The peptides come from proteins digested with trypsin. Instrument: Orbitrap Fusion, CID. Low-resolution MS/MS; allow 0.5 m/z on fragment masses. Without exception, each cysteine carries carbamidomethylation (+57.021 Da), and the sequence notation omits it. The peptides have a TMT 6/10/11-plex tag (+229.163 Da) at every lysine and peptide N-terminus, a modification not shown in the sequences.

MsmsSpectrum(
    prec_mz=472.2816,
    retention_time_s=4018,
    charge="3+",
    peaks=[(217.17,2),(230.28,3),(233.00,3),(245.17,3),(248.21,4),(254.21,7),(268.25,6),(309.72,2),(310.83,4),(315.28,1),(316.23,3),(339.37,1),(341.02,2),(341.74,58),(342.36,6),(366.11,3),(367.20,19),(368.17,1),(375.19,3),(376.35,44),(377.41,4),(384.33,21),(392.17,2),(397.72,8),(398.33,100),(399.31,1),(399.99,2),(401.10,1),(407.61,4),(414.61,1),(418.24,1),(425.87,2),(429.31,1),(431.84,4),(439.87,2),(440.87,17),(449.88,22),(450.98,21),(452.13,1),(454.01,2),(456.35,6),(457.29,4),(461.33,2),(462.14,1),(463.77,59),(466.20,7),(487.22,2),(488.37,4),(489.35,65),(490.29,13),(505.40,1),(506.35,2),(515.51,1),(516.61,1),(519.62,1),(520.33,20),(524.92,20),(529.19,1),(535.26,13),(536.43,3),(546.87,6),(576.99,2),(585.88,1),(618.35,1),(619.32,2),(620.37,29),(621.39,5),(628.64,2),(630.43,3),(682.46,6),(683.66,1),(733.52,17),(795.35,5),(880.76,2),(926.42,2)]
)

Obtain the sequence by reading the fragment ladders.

In neutral form, the 3+ precursor at m/z 472.2816 has a mass of 1413.823 Da.

We read the y series from the C-terminus, starting from water plus a proton (19.018):
y1 376.35: +357.33 = K(+229.16)
y2 489.35: +113.00 = L/I
y3 620.37: +131.02 = M
y4 733.52: +113.15 = L/I
The gap from the last y ion to the whole peptide (MH+) is 681.31, which corresponds to residues not identified by this step

From the N-terminus, the b series, with one proton (1.007) as its origin:
b ion 535.26: +534.25 = residues not identified by this step
b ion 682.46: +147.20 = a gap consistent with F, or M(+15.99)
b ion 795.35: +112.89 = L/I
Between the last b ion and the whole peptide (MH+ - H2O): 601.47 = residues not identified by this step

So far the sequence reads {534.25}{147.20}LMLK, with masses in place of the unread parts. L is written for L/I.

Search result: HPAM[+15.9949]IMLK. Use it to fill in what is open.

[+229.1629]-HPA accounts for the 534.25 gap (calc. 534.312).
M[+15.9949] accounts for the 147.20 gap (calc. 147.035).
Calculated mass 1413.824 Da; observed 1413.823 Da.

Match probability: 99%
Peak annotations: 245.17 y2²⁺ | 268.25 b3²⁺ | 310.83 y3²⁺ | 341.74 b4²⁺ | 367.20 b1 or y4²⁺ | 376.35 y1 | 377.41 y1 M+1 | 398.33 b5²⁺ | 440.87 y5²⁺ | 463.77 b6²⁺ | 489.35 y2 | 490.29 y2 M+1 | 520.33 b7²⁺ | 524.92 y7²⁺ | 535.26 b3 | 536.43 b3 M+1 | 620.37 y3 | 621.39 y3 M+1 | 682.46 b4 | 683.66 b4 M+1 | 733.52 y4 | 795.35 b5